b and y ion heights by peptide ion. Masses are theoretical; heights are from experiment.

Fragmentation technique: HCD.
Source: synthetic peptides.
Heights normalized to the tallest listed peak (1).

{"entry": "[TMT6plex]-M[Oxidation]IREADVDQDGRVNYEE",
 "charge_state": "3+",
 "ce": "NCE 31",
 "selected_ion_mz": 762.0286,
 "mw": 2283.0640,
 "moz": [148.06,277.10,323.70,377.21,388.22,423.74,440.17,481.25,530.79,554.21,588.30,652.33,709.84,738.35,816.40,866.40,922.96,954.44,981.43,1004.49,1069.01,1109.49,1224.51,1323.58],
 "I": [0.100,0.040,0.050,0.020,0.060,0.020,0.030,1.000,0.080,0.010,0.950,0.070,0.740,0.030,0.020,0.500,0.020,0.030,0.050,0.020,0.020,0.210,0.040,0.100],
 "label": ["y_1","y_2","b_3^2","b_1","b_4^2","b_5^2","y_3","b_6^2","b_7^2","y_4","b_8^2","b_9^2","b_10^2","b_11^2","b_12^2","y_7","b_14^2","y_16^2","y_8","b_15^2","b_16^2","y_9","y_10","y_11"]}

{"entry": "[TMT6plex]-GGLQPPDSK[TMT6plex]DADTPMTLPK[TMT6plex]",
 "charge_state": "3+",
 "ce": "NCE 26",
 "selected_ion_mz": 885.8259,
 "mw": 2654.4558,
 "moz": [287.19,344.21,376.28,457.30,473.33,585.36,669.89,682.41,687.46,727.41,762.92,818.50,820.44,837.98,870.96,881.49,894.49,915.55,985.01,987.53,1016.60,1035.53,1036.06,1092.07,1100.09,1131.63,1202.67,1317.69,1740.92],
 "I": [0.038,0.038,0.114,0.165,0.937,0.722,0.063,0.025,0.101,0.354,0.063,0.025,1.000,0.025,0.279,0.354,0.316,0.304,0.051,0.051,0.443,0.101,0.544,0.203,0.025,0.051,0.114,0.038,0.025],
 "label": ["b_1","b_2","y_1","b_3","y_2","b_4","b_9^2","b_5","y_4","b_10^2","b_11^2","y_5","b_12^2","y_11^2","b_13^2","y_12^2","b_7","y_6","b_15^2","y_14^2","y_7","b_16^2","y_15^2","b_17^2","y_16^2","y_8","y_9","y_10","b_13"]}

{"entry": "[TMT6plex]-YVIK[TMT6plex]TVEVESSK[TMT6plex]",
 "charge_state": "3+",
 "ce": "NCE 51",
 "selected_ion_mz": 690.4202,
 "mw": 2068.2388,
 "moz": [376.28,393.23,463.31,481.83,492.30,532.35,550.34,581.88,605.39,646.40,679.38,778.45,962.64,1063.69,1107.61],
 "I": [0.190,1.000,0.110,0.070,0.640,0.070,0.130,0.030,0.230,0.040,0.070,0.030,0.020,0.010,0.010],
 "label": ["y_1","b_1","y_2","b_4^2","b_2","b_5^2","y_3","b_6^2","b_3","b_7^2","y_4","y_5","b_4","b_5","y_8"]}

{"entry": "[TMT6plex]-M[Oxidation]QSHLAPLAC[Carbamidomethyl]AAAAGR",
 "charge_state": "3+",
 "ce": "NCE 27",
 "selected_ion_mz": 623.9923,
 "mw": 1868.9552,
 "moz": [175.12,303.18,338.66,365.18,374.21,421.72,445.25,457.24,479.25,505.77,514.77,516.29,562.31,571.31,592.30,597.83,676.32,677.84,729.36,747.36,748.88,842.44,860.44,913.48,957.49,1028.53,1141.61],
 "I": [0.040,0.020,0.010,0.640,0.040,0.590,0.080,1.000,0.580,0.060,0.080,0.090,0.090,0.020,0.070,0.100,0.170,0.030,0.110,0.200,0.020,0.070,0.070,0.220,0.660,0.170,0.020],
 "label": ["y_1","y_3","y_7^2","b_4^2","y_4","b_5^2","y_5","b_6^2","y_10^2","b_7^2","y_11^2","y_6","b_8^2","y_12^2","b_3","b_9^2","y_7","b_10^2","b_4","y_8","b_12^2","b_5","y_9","b_6","y_10","y_11","y_12"]}

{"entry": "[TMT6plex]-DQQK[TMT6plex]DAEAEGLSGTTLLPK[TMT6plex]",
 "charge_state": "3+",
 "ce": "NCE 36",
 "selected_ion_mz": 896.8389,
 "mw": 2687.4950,
 "moz": [237.17,345.20,376.28,473.33,479.79,537.30,572.82,586.41,601.31,637.34,672.86,699.50,737.38,765.89,800.54,822.44,865.95,894.46,901.59,944.99,958.61,995.51,1045.65,1052.05,1073.60,1108.59,1144.64,1215.75,1273.68,1344.72,1473.76,1530.78],
 "I": [0.010,0.120,0.230,1.000,0.030,0.340,0.050,0.150,0.040,0.250,0.140,0.040,0.230,0.370,0.040,0.160,0.100,0.070,0.020,0.070,0.040,0.050,0.040,0.020,0.050,0.010,0.020,0.010,0.030,0.020,0.020,0.020],
 "label": ["y_2^2","b_1","y_1","y_2","b_4^2","b_5^2","b_6^2","y_3","b_3","b_7^2","b_8^2","y_4","b_9^2","b_10^2","y_5","b_11^2","b_12^2","b_13^2","y_6","b_14^2","y_7","b_15^2","y_8","b_16^2","b_5","b_17^2","b_6","y_10","b_7","b_8","b_9","b_10"]}

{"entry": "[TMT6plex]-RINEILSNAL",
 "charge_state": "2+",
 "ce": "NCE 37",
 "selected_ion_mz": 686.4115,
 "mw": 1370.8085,
 "moz": [132.10,203.14,317.18,386.27,404.21,428.27,484.81,499.36,528.32,585.35,613.40,620.86,630.38,742.44,855.52,968.61,1055.64,1169.68,1240.72],
 "I": [0.100,0.160,0.020,0.060,0.020,0.400,0.440,0.010,0.520,1.000,0.030,0.270,0.060,0.190,0.160,0.120,0.090,0.090,0.010],
 "label": ["y_1","y_2","y_3","b_1","y_4","b_5^2","b_6^2","b_2","b_7^2","b_8^2","b_3","b_9^2","y_6","b_4","b_5","b_6","b_7","b_8","b_9"]}

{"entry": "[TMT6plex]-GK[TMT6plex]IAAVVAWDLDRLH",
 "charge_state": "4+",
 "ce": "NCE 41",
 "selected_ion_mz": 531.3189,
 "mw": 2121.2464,
 "moz": [156.08,269.16,322.73,327.19,379.27,384.70,414.79,425.26,450.31,477.74,499.84,540.29,549.38,584.89,618.70,653.37,735.45,768.40,849.50,899.61,954.48,998.68,1025.52],
 "I": [0.360,0.040,0.010,0.020,0.070,0.020,0.300,0.090,1.000,0.010,0.960,0.090,0.370,0.130,0.030,0.160,0.030,0.210,0.010,0.030,0.070,0.020,0.050],
 "label": ["y_1","y_2","b_2^2","y_5^2","b_3^2","y_6^2","b_4^2","y_3","b_5^2","y_7^2","b_6^2","y_4","b_7^2","b_8^2","b_13^3","y_5","b_10^2","y_6","b_12^2","b_5","y_7","b_6","y_8"]}

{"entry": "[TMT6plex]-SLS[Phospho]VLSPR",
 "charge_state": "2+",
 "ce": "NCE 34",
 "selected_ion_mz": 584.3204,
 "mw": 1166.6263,
 "moz": [175.12,272.17,317.20,359.20,430.29,571.36,993.52],
 "I": [0.850,1.000,0.360,0.800,0.400,0.510,0.090],
 "label": ["y_1","y_2","b_1","y_3","b_2","y_5","b_7"]}

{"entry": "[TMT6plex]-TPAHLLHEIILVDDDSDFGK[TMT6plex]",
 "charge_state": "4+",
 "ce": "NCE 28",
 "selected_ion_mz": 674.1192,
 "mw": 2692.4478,
 "moz": [290.69,318.69,331.22,348.20,376.28,391.72,414.58,433.30,452.27,489.97,500.30,522.99,561.33,564.82,580.37,599.68,621.36,638.02,667.03,677.91,695.39,705.37,734.45,782.42,783.98,841.50,862.53,897.45,899.01,956.52,1000.04,1057.55],
 "I": [0.150,0.010,0.010,0.010,0.140,0.010,0.020,1.000,0.070,0.060,0.030,0.020,0.040,0.120,0.360,0.030,0.280,0.060,0.050,0.470,0.140,0.050,0.430,0.040,0.150,0.080,0.020,0.010,0.040,0.060,0.020,0.150],
 "label": ["y_3^2","b_4^2","b_1","y_4^2","y_1","y_5^2","b_9^3","y_2","b_10^3","b_11^3","b_7^2","b_12^3","b_13^3","b_8^2","y_3","b_14^3","b_9^2","b_15^3","b_16^3","b_10^2","y_4","b_17^3","b_11^2","y_5","b_12^2","b_13^2","b_6","y_6","b_14^2","b_15^2","b_16^2","b_17^2"]}

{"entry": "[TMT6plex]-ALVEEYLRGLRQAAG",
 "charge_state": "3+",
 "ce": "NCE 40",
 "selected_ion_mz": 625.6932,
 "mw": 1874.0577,
 "moz": [147.08,301.21,414.29,471.29,502.27,513.36,552.82,602.35,615.36,617.34,630.86,642.40,672.38,681.86,687.40,731.39,765.45,771.45,787.94,934.51,1047.59],
 "I": [0.210,0.490,0.820,0.070,0.090,1.000,0.720,0.150,0.120,0.440,0.080,0.890,0.710,0.070,0.220,0.210,0.230,0.810,0.280,0.260,0.080],
 "label": ["y_2","b_1","b_2","y_9^2","y_5","b_3","y_10^2","b_8^2","y_6","y_11^2","b_9^2","b_4","y_7","y_12^2","b_10^2","y_13^2","b_11^2","b_5","y_14^2","b_6","b_7"]}

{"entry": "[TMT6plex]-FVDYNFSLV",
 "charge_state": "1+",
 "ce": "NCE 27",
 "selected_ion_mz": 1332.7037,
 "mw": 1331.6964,
 "moz": [377.24,476.31,591.33,754.40,868.44,1015.51,1102.54,1215.62],
 "I": [0.220,0.340,1.000,0.390,0.580,0.630,0.590,0.570],
 "label": ["b_1","b_2","b_3","b_4","b_5","b_6","b_7","b_8"]}

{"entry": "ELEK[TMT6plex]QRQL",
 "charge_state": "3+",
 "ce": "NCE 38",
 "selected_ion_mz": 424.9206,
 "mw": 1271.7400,
 "moz": [132.10,243.13,260.16,416.26,451.29,507.30,515.81,544.32,572.36,857.49],
 "I": [0.190,0.220,0.040,0.280,0.620,0.540,1.000,0.510,0.150,0.070],
 "label": ["y_1","b_2","y_2","y_3","y_5^2","b_6^2","y_6^2","y_4","y_7^2","b_5"]}

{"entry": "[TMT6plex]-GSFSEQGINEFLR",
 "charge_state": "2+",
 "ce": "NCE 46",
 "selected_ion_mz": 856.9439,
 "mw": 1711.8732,
 "moz": [175.12,287.19,288.20,374.22,435.27,521.29,564.31,608.32,678.36,737.37,791.44,848.46,865.43,922.45,976.52,1035.53,1105.56,1149.57,1192.60,1339.66],
 "I": [1.000,0.350,0.130,0.430,0.270,0.460,0.090,0.490,0.060,0.550,0.030,0.070,0.350,0.620,0.060,0.050,0.030,0.050,0.030,0.020],
 "label": ["y_1","b_1","y_2","b_2","y_3","b_3","y_4","b_4","y_5","b_5","y_6","y_7","b_6","b_7","y_8","b_8","y_9","b_9","y_10","y_11"]}